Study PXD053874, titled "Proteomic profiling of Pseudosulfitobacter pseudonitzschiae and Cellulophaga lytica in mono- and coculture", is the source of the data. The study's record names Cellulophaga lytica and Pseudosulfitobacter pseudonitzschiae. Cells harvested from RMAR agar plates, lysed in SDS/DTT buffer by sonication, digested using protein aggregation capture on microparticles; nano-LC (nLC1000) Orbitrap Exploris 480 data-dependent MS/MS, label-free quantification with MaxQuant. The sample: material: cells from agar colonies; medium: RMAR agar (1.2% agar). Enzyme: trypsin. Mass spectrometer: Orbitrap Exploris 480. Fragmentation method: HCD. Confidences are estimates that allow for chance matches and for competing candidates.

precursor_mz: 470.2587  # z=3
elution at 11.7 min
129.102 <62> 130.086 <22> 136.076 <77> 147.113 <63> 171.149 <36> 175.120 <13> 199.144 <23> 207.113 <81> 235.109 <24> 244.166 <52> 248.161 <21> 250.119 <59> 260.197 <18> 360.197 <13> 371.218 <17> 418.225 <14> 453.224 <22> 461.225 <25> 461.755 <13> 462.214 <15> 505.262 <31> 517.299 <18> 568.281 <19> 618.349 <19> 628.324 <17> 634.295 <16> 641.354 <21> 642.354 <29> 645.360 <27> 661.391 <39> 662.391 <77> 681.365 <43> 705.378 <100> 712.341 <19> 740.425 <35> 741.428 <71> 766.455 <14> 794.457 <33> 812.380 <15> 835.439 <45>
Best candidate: QKHDAALQELQK
How sure: 0.90
Elemental formula: C60H101N19O20
Monoisotopic mass: 1407.7470 Da
Error: +5.1 ppm
Explained intensity: 26%
Backbone bonds with an ion: 3 of 11
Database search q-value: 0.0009
Species: Cellulophaga lytica
Observed mass: 1407.754 Da
Stretches of unproven order: Q1-L7, E9-Q11
What each peak is: y1-H2O = 129.102, y1-NH3 = 130.086, y1 = 147.113, y4 = 517.299, y10-NH3++ = 568.281, y5-NH3 = 628.324, b6-NH3 = 634.295, y5 = 645.360, y6-H2O = 740.425, y6-NH3 = 741.428